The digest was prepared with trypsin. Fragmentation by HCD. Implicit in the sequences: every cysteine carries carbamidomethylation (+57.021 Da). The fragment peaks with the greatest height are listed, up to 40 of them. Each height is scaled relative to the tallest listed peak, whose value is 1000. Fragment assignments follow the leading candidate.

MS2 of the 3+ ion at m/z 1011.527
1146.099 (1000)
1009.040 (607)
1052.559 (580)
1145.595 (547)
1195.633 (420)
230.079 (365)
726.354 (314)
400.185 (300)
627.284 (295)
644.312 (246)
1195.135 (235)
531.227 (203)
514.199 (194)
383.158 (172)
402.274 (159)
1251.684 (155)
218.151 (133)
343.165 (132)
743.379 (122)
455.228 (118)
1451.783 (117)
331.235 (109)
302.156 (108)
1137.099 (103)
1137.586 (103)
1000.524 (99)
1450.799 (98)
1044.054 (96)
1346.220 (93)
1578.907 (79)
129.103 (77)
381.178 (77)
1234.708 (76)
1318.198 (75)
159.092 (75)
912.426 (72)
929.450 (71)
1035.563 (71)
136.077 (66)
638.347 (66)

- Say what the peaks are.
  218.15 -> y2 +AK | 331.24 -> y3 +I | 402.27 -> y4 +A | 1035.56 -> y9 | 1234.71 -> y11 +AK | 1450.80 -> y13 +SE | 1009.04 -> y18 2+ | 1052.56 -> y19 2+ +S | 1145.60 -> y20 2+ +W | 1195.14 -> y21 2+ +V | 1251.68 -> y22 2+ +L | 230.08 -> b2 +DN | 343.17 -> b3 +L | 400.19 -> b4 +G | 531.23 -> b5 +M | 644.31 -> b6 +L | 743.38 -> b7 +V | 929.45 -> b8 +W | 129.10 -> y1-H2O | 1000.52 -> y18-NH3 2+ | 1044.05 -> y19-NH3 2+ | 1137.10 -> y20-NH3 2+ | 383.16 -> b4-NH3 | 514.20 -> b5-NH3 | 627.28 -> b6-NH3 | 726.35 -> b7-NH3 | 912.43 -> b8-NH3 | 302.16 -> internal LGM | 136.08 -> imm. Y | 159.09 -> imm. W | 1146.10 -> y20 2+ isotope | 1195.63 -> y21 2+ isotope

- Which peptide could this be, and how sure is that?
  DNLGMLVWSPNQNLSEAKLDEYIAIAK, 0.99

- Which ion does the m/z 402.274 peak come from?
  The peak at m/z 402.274 belongs to y4, i.e. the last 4 residues (AIAK), charge 1+.

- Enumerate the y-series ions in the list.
  y2, y3, y4, y9, y11, y13, y18, y19, y20, y21 and y22.